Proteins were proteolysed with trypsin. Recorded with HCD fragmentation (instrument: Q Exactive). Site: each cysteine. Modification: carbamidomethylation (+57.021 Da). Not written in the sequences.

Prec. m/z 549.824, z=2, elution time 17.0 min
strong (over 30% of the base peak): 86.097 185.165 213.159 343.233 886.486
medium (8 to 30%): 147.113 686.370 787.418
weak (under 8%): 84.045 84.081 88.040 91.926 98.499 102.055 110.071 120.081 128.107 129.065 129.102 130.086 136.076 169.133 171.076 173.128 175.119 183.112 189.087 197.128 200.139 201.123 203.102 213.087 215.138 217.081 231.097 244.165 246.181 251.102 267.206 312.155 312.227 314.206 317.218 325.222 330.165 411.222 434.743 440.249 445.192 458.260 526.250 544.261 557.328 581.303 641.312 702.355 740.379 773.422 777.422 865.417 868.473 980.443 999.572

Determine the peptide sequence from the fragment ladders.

The neutral mass calculated from the precursor m/z 549.824 and charge 2+ is 1097.633 Da.

Reading from the C-terminal end, the y series starts at water plus a proton (19.018):
y1 147.113: +128.095 = K
y2 246.181: +99.068 = V
y3 343.233: +97.052 = P
y4 458.260: +115.027 = D
y5 557.328: +99.068 = V
y6 686.370: +129.042 = E
y7 787.418: +101.048 = T
y8 886.486: +99.068 = V
y9 999.572: +113.086 = L/I
Remainder from the last y ion to MH+: 99.07 = V

From the N-terminus, the b series, with one proton (1.007) as its origin:
b2 213.159: +212.152 = a gap consistent with L/I + V
b3 312.227: +99.068 = V

The spectrum matches VIVTEVDPVK, whose calculated mass is 1097.633 Da. These steps cannot tell L from I.

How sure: 0.99
Matched peaks: {"185.165": "a2", "86.097": "immonium L/I", "213.159": "b2", "343.233": "y3", "886.486": "y8", "787.418": "y7", "147.113": "y1", "686.370": "y6", "458.260": "y4", "557.328": "y5", "84.081": "immonium K-NH3", "201.123": "int VT", "312.155": "int VDP", "169.133": "int PV-CO", "129.102": "y1-H2O", "197.128": "int PV", "173.128": "int VT-CO", "130.086": "y1-NH3", "231.097": "int TE", "183.112": "int VT-H2O", "330.165": "int VTE", "999.572": "y9", "312.227": "b3", "246.181": "y2", "102.055": "immonium E", "445.192": "int TEVD", "84.045": "immonium E-H2O", "325.222": "y3-H2O", "868.473": "y8-H2O", "434.743": "y8-H2O 2+", "411.222": "int VDPV", "213.087": "int DP", "203.102": "int TE-CO", "440.249": "y4-H2O", "314.206": "int IVT", "88.040": "immonium D"}